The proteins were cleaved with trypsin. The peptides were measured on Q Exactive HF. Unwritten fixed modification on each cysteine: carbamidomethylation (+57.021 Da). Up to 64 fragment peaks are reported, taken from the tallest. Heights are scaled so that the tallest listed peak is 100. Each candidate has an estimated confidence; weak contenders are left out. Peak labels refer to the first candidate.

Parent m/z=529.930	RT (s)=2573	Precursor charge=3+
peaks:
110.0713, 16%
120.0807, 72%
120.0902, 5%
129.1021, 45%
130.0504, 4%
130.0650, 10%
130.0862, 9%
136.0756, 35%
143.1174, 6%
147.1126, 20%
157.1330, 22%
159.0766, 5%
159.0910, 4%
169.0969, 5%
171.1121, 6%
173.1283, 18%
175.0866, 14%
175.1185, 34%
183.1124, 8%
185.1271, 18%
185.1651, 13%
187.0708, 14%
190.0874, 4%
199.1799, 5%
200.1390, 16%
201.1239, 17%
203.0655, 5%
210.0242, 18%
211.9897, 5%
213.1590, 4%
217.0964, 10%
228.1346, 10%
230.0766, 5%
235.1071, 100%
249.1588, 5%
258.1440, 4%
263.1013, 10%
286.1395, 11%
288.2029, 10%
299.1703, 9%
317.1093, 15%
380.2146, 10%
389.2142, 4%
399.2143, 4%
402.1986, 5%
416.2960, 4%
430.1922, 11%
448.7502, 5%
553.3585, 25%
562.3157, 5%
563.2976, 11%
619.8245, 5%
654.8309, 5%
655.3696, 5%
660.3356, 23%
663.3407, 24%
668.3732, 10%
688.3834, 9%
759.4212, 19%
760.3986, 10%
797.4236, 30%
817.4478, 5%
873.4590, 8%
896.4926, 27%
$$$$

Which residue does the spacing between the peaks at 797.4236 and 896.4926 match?
Gap of 99.0690 observed, consistent with residue mass 99.0684 for valine (V).

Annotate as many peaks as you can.
m/z 175.1185: y1
m/z 288.2029: y2
m/z 416.2960: y3
m/z 553.3585: y4
m/z 797.4236: y6
m/z 399.2143: y6++
m/z 896.4926: y7
m/z 448.7502: y7++
m/z 562.3157: y9++
m/z 619.8245: y10++
m/z 663.3407: y11++
m/z 263.1013: b2
m/z 200.1390: y3-NH3++
m/z 654.8309: y11-NH3++
m/z 235.1071: a2
m/z 185.1651: LV-CO internal
m/z 203.0655: SD internal
m/z 213.1590: LV internal
m/z 228.1346: NL internal
m/z 230.0766: DN internal
m/z 317.1093: SDN internal
m/z 430.1922: SDNL internal
m/z 110.0713: Imm-H
m/z 120.0807: Imm-F

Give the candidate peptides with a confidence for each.
DFSDNLVEDHKIR
Reliability: high
Also possible: -

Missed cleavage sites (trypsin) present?
Count: 1. Location: after K11.

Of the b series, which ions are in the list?
b2.

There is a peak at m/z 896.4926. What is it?
m/z 896.4926 is assigned as y7, that is, the last 7 residues (VEDHKIR), charge 1+.

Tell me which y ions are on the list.
y1, y2, y3, y4, y6, y7, y9, y10 and y11.